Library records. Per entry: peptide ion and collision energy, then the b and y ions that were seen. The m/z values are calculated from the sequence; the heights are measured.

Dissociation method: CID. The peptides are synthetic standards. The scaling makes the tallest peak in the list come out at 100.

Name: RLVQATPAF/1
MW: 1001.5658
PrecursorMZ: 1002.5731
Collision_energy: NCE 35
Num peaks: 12
334.176 15 y3
369.261 16 b3
435.224 12 y4
497.319 36 b4
506.261 4 y5
568.357 32 b5
634.320 50 y6
669.404 73 b6
733.388 2 y7
766.457 17 b7
837.494 100 b8
846.472 1 y8

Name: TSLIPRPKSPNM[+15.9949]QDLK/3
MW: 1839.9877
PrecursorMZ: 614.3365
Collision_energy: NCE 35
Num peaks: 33
189.087 2 b2
260.197 16 y2
302.171 7 b3
375.224 1 y3
382.684 1 y6++
383.235 1 b7++
415.255 4 b4
431.210 3 y7++
447.282 1 b8++
474.726 3 y8++
490.798 1 b9++
503.282 1 y4
512.308 1 b5
539.324 1 b10++
587.300 3 y10++
596.346 9 b11++
650.318 2 y5
665.351 1 y11++
668.409 1 b6
713.877 100 y12++
764.361 1 y6
765.462 1 b7
770.419 22 y13++
791.406 96 b14++
826.961 41 y14++
847.948 4 b15++
861.413 2 y7
870.477 5 y15++
893.557 3 b8
948.445 1 y8
980.589 1 b9
1173.593 1 y10
1191.684 1 b11

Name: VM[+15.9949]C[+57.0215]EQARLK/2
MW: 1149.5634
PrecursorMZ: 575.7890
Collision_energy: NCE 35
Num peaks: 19
244.171 9 y4++
247.111 11 b2
260.197 10 y2
308.200 2 y5++
407.142 7 b3
416.298 13 y3
446.194 16 b7++
452.737 11 y7++
487.335 26 y4
526.255 47 y8++
536.184 100 b4
615.394 16 y5
664.243 7 b5
735.280 6 b6
744.436 13 y6
891.381 15 b7
904.467 51 y7
1004.465 19 b8
1051.502 1 y8

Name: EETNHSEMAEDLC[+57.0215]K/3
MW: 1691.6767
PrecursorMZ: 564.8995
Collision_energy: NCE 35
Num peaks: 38
259.092 3 b2
268.131 2 y4++
306.125 1 b5++
307.143 10 y2
332.652 9 y5++
360.140 1 b3
368.171 31 y6++
414.162 6 b7++
420.228 17 y3
433.691 47 y7++
474.183 2 b4
479.682 14 b8++
498.212 5 y8++
515.201 13 b9++
535.254 68 y4
541.728 6 y9++
579.722 6 b10++
610.258 5 y10++
611.242 2 b5
637.236 5 b11++
664.297 100 y5
667.279 11 y11++
693.778 4 b12++
698.274 2 b6
717.803 24 y12++
735.334 73 y6
773.793 5 b13++
782.324 6 y13++
827.317 3 b7
866.375 29 y7
958.357 2 b8
995.417 1 y8
1029.394 1 b9
1082.449 1 y9
1158.437 1 b10
1219.508 1 y10
1333.551 1 y11
1386.548 1 b12

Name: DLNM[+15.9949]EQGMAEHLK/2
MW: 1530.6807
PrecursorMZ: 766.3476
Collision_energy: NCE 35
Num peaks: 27
229.118 1 b2
260.197 2 y2
343.161 2 b3
393.202 1 y7++
397.256 4 y3
457.232 3 y8++
490.197 3 b4
526.298 7 y4
595.271 4 y10++
597.336 6 y5
619.239 4 b5
636.753 7 b11++
652.292 21 y11++
708.834 100 y12++
728.376 6 y6
785.397 10 y7
804.319 1 b7
913.456 4 y8
935.360 2 b8
1006.397 2 b9
1042.499 6 y9
1135.439 1 b10
1189.534 4 y10
1272.498 3 b11
1303.577 2 y11
1385.582 6 b12
1416.661 1 y12